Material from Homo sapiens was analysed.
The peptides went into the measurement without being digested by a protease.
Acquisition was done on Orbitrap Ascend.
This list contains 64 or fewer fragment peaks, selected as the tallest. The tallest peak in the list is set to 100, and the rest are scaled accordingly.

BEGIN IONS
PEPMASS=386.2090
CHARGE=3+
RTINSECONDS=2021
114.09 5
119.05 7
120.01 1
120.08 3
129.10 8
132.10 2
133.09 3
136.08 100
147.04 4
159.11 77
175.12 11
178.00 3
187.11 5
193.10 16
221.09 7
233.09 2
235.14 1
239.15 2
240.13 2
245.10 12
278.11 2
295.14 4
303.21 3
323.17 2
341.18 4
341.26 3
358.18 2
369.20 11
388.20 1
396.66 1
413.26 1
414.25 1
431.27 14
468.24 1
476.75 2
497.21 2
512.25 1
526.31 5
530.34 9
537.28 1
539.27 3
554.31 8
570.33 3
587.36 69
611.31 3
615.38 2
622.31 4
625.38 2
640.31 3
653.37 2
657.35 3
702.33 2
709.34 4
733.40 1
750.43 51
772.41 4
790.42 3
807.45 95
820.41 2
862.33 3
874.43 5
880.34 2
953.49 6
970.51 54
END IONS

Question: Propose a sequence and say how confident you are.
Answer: SVYGYGVQKR (confidence 99%)

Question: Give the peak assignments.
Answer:
175.12: y1
303.21: y2
431.27: y3
530.34: y4
587.36: y5
750.43: y6
807.45: y7
970.51: y8
187.11: b2
413.26: y3-H2O
414.25: y3-NH3
570.33: y5-NH3
733.40: y6-NH3
790.42: y7-NH3
953.49: y8-NH3
159.11: a2
193.10: int. YG-CO
221.09: int. YG
278.11: int. GYG
136.08: imm Y

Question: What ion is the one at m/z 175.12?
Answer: The peak at m/z 175.12 belongs to y1, i.e. the last residue (R), charge 1+.

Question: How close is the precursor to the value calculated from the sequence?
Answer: The m/z calculates to 386.2085, so the error is +1.3 ppm.

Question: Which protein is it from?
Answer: Far upstream element-binding protein 3 (FUBP3, Q96I24), residues 49 to 58.

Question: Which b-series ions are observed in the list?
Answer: b2.